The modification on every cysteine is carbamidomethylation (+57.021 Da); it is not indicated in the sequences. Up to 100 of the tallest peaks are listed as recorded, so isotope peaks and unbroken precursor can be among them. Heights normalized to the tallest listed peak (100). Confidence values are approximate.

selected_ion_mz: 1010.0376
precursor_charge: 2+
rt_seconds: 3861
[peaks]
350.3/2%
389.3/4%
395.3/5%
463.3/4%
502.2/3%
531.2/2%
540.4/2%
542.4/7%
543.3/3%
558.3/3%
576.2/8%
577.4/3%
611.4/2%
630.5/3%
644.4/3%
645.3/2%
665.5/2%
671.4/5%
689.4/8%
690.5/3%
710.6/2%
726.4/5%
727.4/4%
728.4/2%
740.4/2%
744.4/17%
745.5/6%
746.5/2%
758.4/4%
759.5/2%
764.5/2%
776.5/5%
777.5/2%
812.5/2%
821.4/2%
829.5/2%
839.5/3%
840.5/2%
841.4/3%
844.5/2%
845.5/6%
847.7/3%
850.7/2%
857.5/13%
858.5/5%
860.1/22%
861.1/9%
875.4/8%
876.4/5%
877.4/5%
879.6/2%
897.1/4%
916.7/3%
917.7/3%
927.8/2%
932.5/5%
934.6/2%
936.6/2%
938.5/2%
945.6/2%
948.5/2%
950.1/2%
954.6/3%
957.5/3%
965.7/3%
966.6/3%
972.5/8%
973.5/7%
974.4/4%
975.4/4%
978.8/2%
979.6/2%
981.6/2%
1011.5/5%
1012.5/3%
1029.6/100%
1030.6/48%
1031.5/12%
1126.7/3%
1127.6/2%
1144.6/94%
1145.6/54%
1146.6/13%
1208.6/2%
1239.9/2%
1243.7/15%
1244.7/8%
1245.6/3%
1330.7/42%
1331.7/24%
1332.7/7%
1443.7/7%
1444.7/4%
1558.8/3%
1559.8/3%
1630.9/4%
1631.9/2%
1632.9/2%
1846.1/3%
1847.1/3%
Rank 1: LLFSDISVDPSTNQITLR
ID confidence: 0.99
PTMs: none; Monoisotopic mass: 2018.0684 Da; Mass error: -3.8 ppm; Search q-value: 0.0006; Protein's organism: Pseudomonas putida; Neutral mass: 2018.061 Da
Peak identities: 389.3 y3; 502.2 y4; 744.4 y6; 845.5 y7; 932.5 y8; 1029.6 y9; 1144.6 y10; 1243.7 y11; 1330.7 y12; 1443.7 y13; 1558.8 y14; 897.1 y16^2; 576.2 b5; 689.4 b6; 776.5 b7; 875.4 b8; 1630.9 b15; 726.4 y6-18; 558.3 b5-18; 671.4 b6-18; 758.4 b7-18; 857.5 b8-18; 972.5 b9-18; 577.4 b5 isotope; 690.5 b6 isotope; 745.5 y6 isotope; 759.5 b7-18 isotope; 777.5 b7 isotope; 858.5 b8-18 isotope; 876.4 b8 isotope; 1030.6 y9 isotope; 1145.6 y10 isotope; 1244.7 y11 isotope; 1331.7 y12 isotope; 1444.7 y13 isotope; 1559.8 y14 isotope; 1631.9 b15 isotope

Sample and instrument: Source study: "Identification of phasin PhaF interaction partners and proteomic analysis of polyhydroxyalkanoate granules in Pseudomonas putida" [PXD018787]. The sample was taken from Pseudomonas putida KT2440. Experimental condition: strain: KT2440; material: PHA granules; medium: M63 nitrogen-limited minimal medium with 15 mM sodium octanoate; time: 24 hours; extract: sucrose gradient granule isolation. The sample was digested using trypsin. Acquired on LTQ Orbitrap Velos with CID. Fragment m/z values are accurate only to about 0.5.